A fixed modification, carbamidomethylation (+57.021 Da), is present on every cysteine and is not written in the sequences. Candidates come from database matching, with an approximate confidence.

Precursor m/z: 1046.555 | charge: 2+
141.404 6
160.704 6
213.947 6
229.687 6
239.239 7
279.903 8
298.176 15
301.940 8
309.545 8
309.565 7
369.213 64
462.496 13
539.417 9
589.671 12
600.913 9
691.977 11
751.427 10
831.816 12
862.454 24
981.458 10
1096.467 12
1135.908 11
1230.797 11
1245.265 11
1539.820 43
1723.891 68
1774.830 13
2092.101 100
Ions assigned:
ion	m/z
y17	1539.820
y19	1723.891
y19++	862.454
b3	298.176
b4	369.213
prec	2092.101
Likeliest peptide: TPVAPSPTALSGTTSAAPAAPAR, low, 60%

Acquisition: The specimen is from Mus musculus. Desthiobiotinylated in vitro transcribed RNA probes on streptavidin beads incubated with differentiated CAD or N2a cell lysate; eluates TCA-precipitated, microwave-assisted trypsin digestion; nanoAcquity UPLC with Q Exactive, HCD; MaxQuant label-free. Conditions of this sample: material: RNA pull-down eluate from differentiated neuronal cell lysate; extract: desthiobiotinylated RNA affinity purification. Digestion was done with trypsin. For these measurements the instrument was Q Exactive HF. Processing: isotope clusters collapsed and converted to charge 1; other peaks left as measured.